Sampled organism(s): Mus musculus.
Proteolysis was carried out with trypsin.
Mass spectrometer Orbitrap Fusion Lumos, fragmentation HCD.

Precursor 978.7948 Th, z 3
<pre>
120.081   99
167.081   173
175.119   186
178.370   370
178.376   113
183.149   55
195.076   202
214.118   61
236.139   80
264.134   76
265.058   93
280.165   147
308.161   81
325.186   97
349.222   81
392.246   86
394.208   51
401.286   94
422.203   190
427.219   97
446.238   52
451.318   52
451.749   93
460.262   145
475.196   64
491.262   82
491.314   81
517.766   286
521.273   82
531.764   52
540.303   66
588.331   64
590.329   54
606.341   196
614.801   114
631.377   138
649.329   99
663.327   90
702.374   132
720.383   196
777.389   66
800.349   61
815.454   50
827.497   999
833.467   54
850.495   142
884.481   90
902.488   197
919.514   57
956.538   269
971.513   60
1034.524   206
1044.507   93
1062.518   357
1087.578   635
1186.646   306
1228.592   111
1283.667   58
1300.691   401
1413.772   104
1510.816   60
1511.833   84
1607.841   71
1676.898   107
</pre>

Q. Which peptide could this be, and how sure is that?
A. [+304.2071]-SVDNLS[+79.9663]C[+57.0215]PS[+79.9663]PLNVMEPVTELIR
Certainty: very strong, 99%

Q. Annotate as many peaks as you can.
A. 827.497 (y7), 1087.578 (y9), 1300.691 (y11), 1062.518 (b7-H3PO4), 1186.646 (y10), 956.538 (y8), 902.488 (b6-H3PO4), 720.383 (b4), 606.341 (b3), 175.119 (y1), 631.377 (y5), 702.374 (b4-H2O), 1676.898 (y15-H3PO4), 1413.772 (y12), 427.219 (EPVT internal), 325.186 (PLN internal), 401.286 (y3), 265.058 (PS[+79.9663] internal), 392.246 (b1), 491.314 (b2), 540.303 (PVTEL internal), 475.196 (PS[+79.9663]PL internal), 588.331 (b3-H2O), 214.118 (NV internal), 1510.816 (y13), 1283.667 (y11-NH3), 833.467 (b5), 815.454 (b5-H2O)

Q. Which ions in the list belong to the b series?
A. b1, b2, b3, b4 and b5.

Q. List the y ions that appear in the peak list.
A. y1, y3, y5, y7, y8, y9, y10, y11, y12 and y13.

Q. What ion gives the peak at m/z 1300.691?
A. m/z 1300.691 is due to y11, that is, the last 11 residues (NVMEPVTELIR), charge 1+.